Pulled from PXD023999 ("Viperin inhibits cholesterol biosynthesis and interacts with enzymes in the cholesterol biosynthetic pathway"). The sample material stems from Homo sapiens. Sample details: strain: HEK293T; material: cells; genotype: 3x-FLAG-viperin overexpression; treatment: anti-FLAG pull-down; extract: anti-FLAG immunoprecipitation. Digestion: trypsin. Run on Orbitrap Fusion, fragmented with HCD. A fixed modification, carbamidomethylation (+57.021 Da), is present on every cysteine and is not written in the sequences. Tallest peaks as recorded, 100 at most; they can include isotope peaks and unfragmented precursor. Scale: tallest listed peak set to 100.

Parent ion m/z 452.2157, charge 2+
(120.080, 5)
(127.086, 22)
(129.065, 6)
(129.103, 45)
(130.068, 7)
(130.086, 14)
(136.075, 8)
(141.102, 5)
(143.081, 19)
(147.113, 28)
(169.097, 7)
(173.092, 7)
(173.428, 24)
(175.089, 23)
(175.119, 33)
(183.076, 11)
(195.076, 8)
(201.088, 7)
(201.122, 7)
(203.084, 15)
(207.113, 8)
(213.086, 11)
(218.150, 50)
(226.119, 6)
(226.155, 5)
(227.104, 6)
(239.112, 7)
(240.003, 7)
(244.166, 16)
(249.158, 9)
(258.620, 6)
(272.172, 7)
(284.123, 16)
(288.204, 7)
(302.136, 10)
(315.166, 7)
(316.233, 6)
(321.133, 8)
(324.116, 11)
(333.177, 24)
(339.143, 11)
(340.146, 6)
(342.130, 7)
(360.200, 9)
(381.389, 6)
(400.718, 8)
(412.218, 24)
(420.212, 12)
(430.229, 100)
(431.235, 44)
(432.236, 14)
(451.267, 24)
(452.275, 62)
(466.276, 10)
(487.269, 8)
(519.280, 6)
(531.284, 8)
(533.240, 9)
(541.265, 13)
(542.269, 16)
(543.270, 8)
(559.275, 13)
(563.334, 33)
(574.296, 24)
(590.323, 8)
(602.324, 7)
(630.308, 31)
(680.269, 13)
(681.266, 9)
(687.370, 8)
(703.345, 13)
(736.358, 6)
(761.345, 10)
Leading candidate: AAMAEPN[Deamidated]AK
Estimated confidence: 0.99
Calculated mass: 902.4168 Da; Share of listed intensity explained: 43%; Bond coverage: 7 of 8; From protein: Squalene monooxygenase (SQLE, Q14534); Protein positions: 236-244
Ions assigned:
- 129.103: y1-H2O
- 130.086: y1-NH3
- 143.081: b2
- 147.113: y1
- 201.122: y2-NH3
- 218.150: y2
- 284.123: int. PN[Deamidated]A
- 315.166: y3-H2O
- 324.116: int. EPN[Deamidated]-H2O
- 333.177: y3
- 342.130: int. EPN[Deamidated]
- 412.218: y4-H2O
- 430.229: y4
- 431.235: y4 isotope
- 432.236: y4 2nd isotope
- 541.265: y5-H2O
- 559.275: y5
- 630.308: y6
- 761.345: y7